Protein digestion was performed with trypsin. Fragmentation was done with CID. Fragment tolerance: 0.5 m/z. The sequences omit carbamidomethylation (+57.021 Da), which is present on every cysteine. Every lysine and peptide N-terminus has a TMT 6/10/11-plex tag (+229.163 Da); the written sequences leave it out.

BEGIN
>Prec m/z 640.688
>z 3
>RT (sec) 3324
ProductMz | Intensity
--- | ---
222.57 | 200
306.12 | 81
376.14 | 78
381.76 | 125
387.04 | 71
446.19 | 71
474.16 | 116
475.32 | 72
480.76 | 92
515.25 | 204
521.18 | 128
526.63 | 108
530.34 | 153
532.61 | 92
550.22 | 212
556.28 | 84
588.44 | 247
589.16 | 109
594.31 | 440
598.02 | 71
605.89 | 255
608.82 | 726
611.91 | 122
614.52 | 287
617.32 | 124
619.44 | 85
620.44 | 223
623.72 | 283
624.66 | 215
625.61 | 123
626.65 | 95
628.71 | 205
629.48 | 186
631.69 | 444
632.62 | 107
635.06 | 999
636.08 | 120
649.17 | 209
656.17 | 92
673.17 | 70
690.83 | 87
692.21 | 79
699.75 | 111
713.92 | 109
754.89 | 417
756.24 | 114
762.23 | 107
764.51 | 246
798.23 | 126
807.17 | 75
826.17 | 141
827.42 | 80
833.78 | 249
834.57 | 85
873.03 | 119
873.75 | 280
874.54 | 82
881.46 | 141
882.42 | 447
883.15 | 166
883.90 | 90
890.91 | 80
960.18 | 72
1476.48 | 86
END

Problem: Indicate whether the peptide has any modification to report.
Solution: None.

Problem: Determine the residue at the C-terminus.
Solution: Arginine, R.

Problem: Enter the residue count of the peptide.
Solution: 14 amino acid residues.

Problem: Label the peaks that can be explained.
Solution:
- parent-H2O 3+, 635.06
- b13 2+, 873.75
- y13 2+, 764.51
- b3, 649.17
- y9 2+, 515.25
- b7-H2O 2+, 530.34
- b2, 521.18
- y12-NH3 2+, 692.21
- b5 2+, 446.19

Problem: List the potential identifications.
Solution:
- YQQLESVAVNDIRR	near certain

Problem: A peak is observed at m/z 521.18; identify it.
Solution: The peak at m/z 521.18 comes from b2, that is, the first 2 residues (YQ), charge 1+.